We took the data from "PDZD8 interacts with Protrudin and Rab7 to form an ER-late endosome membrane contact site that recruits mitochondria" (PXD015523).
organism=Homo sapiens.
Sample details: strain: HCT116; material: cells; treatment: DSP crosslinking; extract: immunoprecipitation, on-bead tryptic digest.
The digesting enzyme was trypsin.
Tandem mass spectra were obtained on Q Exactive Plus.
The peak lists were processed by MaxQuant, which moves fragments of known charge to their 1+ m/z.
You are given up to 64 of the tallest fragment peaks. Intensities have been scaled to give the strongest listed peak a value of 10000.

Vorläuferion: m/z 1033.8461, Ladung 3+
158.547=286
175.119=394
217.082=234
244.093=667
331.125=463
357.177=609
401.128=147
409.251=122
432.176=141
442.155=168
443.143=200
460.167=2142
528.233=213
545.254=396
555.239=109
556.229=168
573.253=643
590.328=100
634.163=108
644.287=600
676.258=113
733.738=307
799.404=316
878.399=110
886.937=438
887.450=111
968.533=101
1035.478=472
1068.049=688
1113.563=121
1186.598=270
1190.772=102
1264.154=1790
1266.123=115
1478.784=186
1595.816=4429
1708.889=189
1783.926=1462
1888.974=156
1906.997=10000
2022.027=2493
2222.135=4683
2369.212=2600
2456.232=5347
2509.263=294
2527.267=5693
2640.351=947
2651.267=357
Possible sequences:
1. SENEIASFSLDPTLPSVESQHQITEGKR (prob. 0.99)
PTMs: none
Formula: C132H211N37O49
Monoisotopic mass: 3098.5156 Da
Precursor mass error: +0.3 ppm
Matched intensity: 90%
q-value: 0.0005
Organism: Homo sapiens
Neutral mass: 3098.516 Da
Peak assignments: y(1) 175.119 | b(2) 217.082 | int EN 244.093 | b(3) 331.125 | int NEI 357.177 | a(4) 432.176 | b(4)-H2O 442.155 | b(4)-NH3 443.143 | b(4) 460.167 | a(5) 545.254 | b(5)-H2O 555.239 | b(5)-NH3 556.229 | b(5) 573.253 | y(5) 590.328 | b(6) 644.287 | b(8) 878.399 | y(8) 968.533 | y(19)^2 1068.049 | y(23)^2 1264.154 | y(14) 1595.816 | y(15) 1708.889 | y(17)-H2O 1888.974 | y(17) 1906.997 | y(18) 2022.027 | y(20) 2222.135 | y(21) 2369.212 | y(22) 2456.232 | y(23)-H2O 2509.263 | y(23) 2527.267 | y(24) 2640.351